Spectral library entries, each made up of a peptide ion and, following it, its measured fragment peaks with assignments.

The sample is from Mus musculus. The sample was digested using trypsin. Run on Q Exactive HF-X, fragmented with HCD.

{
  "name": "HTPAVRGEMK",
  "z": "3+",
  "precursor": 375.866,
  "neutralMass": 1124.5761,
  "moz": [84.045, 84.081, 86.097, 104.053, 110.072, 120.081, 129.102, 130.086, 141.066, 147.113, 159.076, 166.097, 175.119, 187.072, 194.092, 195.089, 211.119, 216.940, 216.967, 223.154, 239.114, 244.167, 251.150, 260.197, 278.154, 287.007, 322.188, 325.689, 326.669, 329.946, 330.198, 335.182, 335.676, 357.068, 359.067, 367.180, 369.863, 401.567, 410.566, 415.717, 416.227, 418.902, 424.574, 424.721, 428.243, 433.918, 444.239, 449.582, 467.239, 481.236, 486.596, 490.243, 494.766, 499.288, 499.757, 508.282, 579.317, 582.336, 610.329, 627.838, 719.380, 741.367, 759.378, 790.424],
  "height": [8, 50, 8, 10, 100, 8, 57, 32, 25, 47, 30, 16, 15, 6, 7, 15, 12, 14, 9, 7, 38, 8, 11, 10, 18, 13, 6, 21, 12, 39, 17, 14, 18, 64, 11, 24, 37, 10, 18, 39, 11, 13, 27, 12, 6, 52, 36, 10, 8, 8, 51, 8, 10, 7, 7, 13, 7, 9, 17, 10, 6, 10, 8, 7],
  "ann": ["Imm-E-H2O", "Imm-K-NH3", "", "Imm-M", "Imm-H", "", "y1-H2O", "y1-NH3", "", "y1", "", "", "", "", "", "", "a2", "", "", "", "b2", "", "", "", "y2", "", "", "", "", "", "", "", "", "", "", "", "precursor-H2O(3+)", "", "", "b8-H2O(2+)", "", "", "", "b8(2+)", "", "", "y8(2+)", "", "", "b9-H2O(2+)", "", "b9(2+)", "y9(2+)", "", "", "", "", "", "PAVRGE internal", "", "y6", "", "", "y7"]
}
Conf.: high, 99%

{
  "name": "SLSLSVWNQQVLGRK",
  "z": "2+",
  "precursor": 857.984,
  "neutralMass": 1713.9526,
  "moz": [120.081, 129.102, 144.077, 147.113, 172.072, 173.128, 175.119, 201.123, 246.156, 258.145, 260.103, 270.144, 275.170, 288.156, 302.111, 317.193, 319.140, 346.208, 360.235, 383.229, 404.225, 438.237, 452.250, 470.264, 473.321, 483.220, 517.310, 532.273, 630.395, 645.357, 657.868, 683.333, 684.336, 700.449, 714.415, 744.430, 755.349, 757.924, 794.362, 811.387, 828.514, 849.984, 906.452, 924.478, 925.493, 929.506, 930.497, 942.548, 1000.513, 1006.511, 1016.539, 1061.528, 1062.023, 1070.537, 1111.600, 1127.081, 1128.623, 1227.701, 1242.609, 1243.608, 1314.730, 1328.687, 1329.681, 1514.846],
  "height": [66, 33, 10, 10, 30, 23, 11, 22, 9, 9, 8, 23, 7, 23, 11, 14, 100, 21, 17, 8, 41, 9, 9, 7, 13, 7, 27, 35, 14, 29, 8, 12, 13, 8, 8, 7, 15, 14, 10, 17, 12, 8, 9, 14, 12, 10, 9, 29, 7, 25, 17, 10, 14, 21, 9, 20, 58, 16, 12, 13, 26, 13, 19, 7],
  "ann": ["", "y1-H2O", "", "y1", "", "a2", "", "b2", "", "", "", "b3-H2O", "", "b3", "", "", "", "", "y3", "b4-H2O", "", "", "", "b5-H2O", "y4", "", "", "", "", "", "y11(2+)", "", "", "y6", "y12(2+)", "", "", "y13(2+)", "", "", "y7", "", "", "", "", "", "", "y8", "", "", "", "", "", "", "y9-NH3", "", "y9", "y10", "", "", "y11", "", "", "y13"]
}
Conf.: high, 99%

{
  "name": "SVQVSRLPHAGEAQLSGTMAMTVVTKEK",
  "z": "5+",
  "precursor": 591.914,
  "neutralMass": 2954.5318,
  "moz": [244.164, 246.108, 258.145, 276.155, 315.165, 404.252, 430.174, 455.567, 485.202, 502.785, 505.298, 534.737, 538.299, 566.812, 569.306, 569.801, 573.806, 574.297, 579.333, 582.309, 604.365, 619.826, 628.870, 629.359, 631.335, 637.835, 648.336, 652.854, 657.359, 658.367, 666.852, 675.368, 682.854, 683.344, 691.852, 703.439, 716.886, 721.325, 721.870, 722.358, 730.882, 736.394, 744.380, 748.395, 754.393, 770.452, 771.439, 778.904, 779.421, 785.887, 786.387, 787.412, 793.418, 804.485, 822.400, 900.953, 921.430, 935.523, 992.441, 1004.563, 1006.560, 1008.547, 1137.596, 1138.578],
  "height": [6, 11, 9, 6, 8, 8, 7, 6, 16, 10, 24, 10, 12, 6, 12, 6, 10, 6, 10, 12, 30, 6, 14, 12, 45, 12, 22, 6, 6, 10, 58, 55, 10, 7, 37, 18, 13, 22, 6, 14, 100, 5, 5, 16, 8, 14, 24, 6, 8, 8, 21, 20, 5, 38, 7, 6, 7, 35, 10, 10, 36, 6, 13, 6],
  "ann": ["", "SGT internal", "y2-H2O", "y2", "b3", "y3", "", "", "", "b9(2+)", "y4", "", "b10(2+)", "b11(2+)", "y10(2+)", "", "", "", "", "", "y5", "y11(2+)", "", "", "b12(2+)", "", "y12(2+)", "", "b6", "", "b13(2+)", "", "y13-H2O(2+)", "y13-NH3(2+)", "y13(2+)", "y6", "", "", "b14-H2O(2+)", "", "b14(2+)", "", "", "y14(2+)", "", "b7", "", "b15-NH3(2+)", "", "", "", "", "", "y7", "", "", "", "y8", "", "b9", "y9", "", "y10", ""]
}
Conf.: high, 99%